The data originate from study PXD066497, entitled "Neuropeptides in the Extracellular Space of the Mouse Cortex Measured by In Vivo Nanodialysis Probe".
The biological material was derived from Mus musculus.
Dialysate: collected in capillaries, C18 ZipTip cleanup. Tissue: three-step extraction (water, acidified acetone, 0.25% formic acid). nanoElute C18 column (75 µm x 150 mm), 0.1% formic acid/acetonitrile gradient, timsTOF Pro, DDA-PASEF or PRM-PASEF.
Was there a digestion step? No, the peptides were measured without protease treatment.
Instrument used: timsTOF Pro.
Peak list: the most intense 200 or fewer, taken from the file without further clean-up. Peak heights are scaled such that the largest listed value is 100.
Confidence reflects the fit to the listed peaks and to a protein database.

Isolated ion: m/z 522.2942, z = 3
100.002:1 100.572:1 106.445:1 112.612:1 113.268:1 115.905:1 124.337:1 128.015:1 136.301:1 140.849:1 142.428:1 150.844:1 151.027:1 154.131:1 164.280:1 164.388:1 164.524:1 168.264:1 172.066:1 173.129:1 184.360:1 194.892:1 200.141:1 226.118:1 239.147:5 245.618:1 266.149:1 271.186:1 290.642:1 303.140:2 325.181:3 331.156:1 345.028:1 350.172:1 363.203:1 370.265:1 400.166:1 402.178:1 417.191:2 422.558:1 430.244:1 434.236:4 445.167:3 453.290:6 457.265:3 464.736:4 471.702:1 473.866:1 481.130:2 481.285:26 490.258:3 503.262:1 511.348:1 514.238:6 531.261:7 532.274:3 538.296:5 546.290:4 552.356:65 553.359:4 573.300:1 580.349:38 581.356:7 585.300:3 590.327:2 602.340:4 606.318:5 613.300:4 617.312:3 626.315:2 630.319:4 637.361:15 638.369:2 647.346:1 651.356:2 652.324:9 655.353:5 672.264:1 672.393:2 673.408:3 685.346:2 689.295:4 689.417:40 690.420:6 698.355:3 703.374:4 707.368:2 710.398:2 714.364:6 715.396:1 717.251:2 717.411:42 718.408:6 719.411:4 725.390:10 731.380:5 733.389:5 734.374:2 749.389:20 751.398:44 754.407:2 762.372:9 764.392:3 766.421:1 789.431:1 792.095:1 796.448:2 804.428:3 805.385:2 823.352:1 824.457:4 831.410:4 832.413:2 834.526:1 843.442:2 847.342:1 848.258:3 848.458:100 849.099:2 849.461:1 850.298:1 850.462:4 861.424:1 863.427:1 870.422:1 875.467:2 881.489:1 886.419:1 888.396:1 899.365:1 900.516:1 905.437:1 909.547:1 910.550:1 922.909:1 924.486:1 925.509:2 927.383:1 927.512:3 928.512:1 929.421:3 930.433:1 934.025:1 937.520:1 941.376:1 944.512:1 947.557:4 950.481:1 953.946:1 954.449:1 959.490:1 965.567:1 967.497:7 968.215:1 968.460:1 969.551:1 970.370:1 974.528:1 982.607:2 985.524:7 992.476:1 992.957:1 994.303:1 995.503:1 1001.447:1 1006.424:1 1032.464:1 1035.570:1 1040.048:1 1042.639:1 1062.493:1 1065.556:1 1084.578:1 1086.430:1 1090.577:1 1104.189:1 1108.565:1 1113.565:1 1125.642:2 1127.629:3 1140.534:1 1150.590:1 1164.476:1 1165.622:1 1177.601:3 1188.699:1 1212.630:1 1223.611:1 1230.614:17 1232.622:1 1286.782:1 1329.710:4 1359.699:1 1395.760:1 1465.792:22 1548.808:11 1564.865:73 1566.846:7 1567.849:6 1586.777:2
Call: VRPQVHPNYRVTV (0.99)
Precursor mass error: -1.7 ppm
Bond coverage: 9 of 12
Protein: V-type proton ATPase subunit G 2 (Atp6v1g2, Q9WTT4)
Residues: 106-118
Stretches of unproven order: R10-V13
Assigned peaks:
637.361 y5
751.398 y6 +N
848.458 y7 +P
985.524 y8 +H
1084.578 y9 +V
1212.630 y10 +Q
655.353 y11(2+) +P
1465.792 y12 +R
481.285 b4
580.349 b5 +V
717.411 b6 +H
546.290 b9(2+) +PNY
457.265 y4-NH3
733.389 y6-H2O
734.374 y6-NH3
967.497 y8-H2O
239.147 b2-NH3
796.448 b7-H2O
1329.710 b11-NH3
715.396 b12-H2O(2+)
453.290 a4
552.356 a5
689.417 a6
1564.865 p
226.118 internal-PQ
531.261 internal-PNYR
731.380 internal-PNYRVT
553.359 a5 M+1
581.356 b5 M+1
638.369 y5 M+1
690.420 a6 M+1
718.408 b6 M+1
719.411 b6 M+2
849.461 y7 M+1